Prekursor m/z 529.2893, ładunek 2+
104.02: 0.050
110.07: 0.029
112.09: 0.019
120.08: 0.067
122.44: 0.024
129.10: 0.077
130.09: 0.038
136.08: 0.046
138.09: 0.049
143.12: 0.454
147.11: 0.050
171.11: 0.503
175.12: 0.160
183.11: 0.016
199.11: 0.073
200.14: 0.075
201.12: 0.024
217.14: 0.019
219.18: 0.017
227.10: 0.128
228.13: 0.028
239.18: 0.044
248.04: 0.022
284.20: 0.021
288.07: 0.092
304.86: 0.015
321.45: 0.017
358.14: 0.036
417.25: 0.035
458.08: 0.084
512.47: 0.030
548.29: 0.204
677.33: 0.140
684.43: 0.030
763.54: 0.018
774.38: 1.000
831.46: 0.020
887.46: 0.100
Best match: AVLPEMIER
Confidence: 0.99
PTMs: none; Molecular formula: C46H80N12O14S; Monoisotopic mass: 1056.5638 Da; Error: +0.3 ppm; Share of listed intensity explained: 75%; Bond coverage: 6 of 8; From protein: Uncharacterized oxidoreductase YoxD (yoxD, P14802); Position in protein: 124-132; Taxon: Bacillus subtilis
Labelled peaks:
104.02: 0.050 "?"
110.07: 0.029 "?"
112.09: 0.019 "imm R-NH3"
120.08: 0.067 "?"
122.44: 0.024 "?"
129.10: 0.077 "?"
130.09: 0.038 "?"
136.08: 0.046 "?"
138.09: 0.049 "?"
143.12: 0.454 "a2"
147.11: 0.050 "?"
171.11: 0.503 "b2"
175.12: 0.160 "y1"
183.11: 0.016 "?"
199.11: 0.073 "internal PE-CO"
200.14: 0.075 "?"
201.12: 0.024 "?"
217.14: 0.019 "?"
219.18: 0.017 "?"
227.10: 0.128 "internal PE"
228.13: 0.028 "?"
239.18: 0.044 "?"
248.04: 0.022 "?"
284.20: 0.021 "b3"
288.07: 0.092 "?"
304.86: 0.015 "?"
321.45: 0.017 "?"
358.14: 0.036 "internal PEM"
417.25: 0.035 "y3"
458.08: 0.084 "?"
512.47: 0.030 "?"
548.29: 0.204 "y4"
677.33: 0.140 "y5"
684.43: 0.030 "?"
763.54: 0.018 "?"
774.38: 1.000 "y6"
831.46: 0.020 "?"
887.46: 0.100 "y7"

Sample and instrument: Taxon: Bacillus subtilis subsp. subtilis str. 168. Sample details: strain: 168. Cleavage enzyme: trypsin. Which instrument? Q Exactive.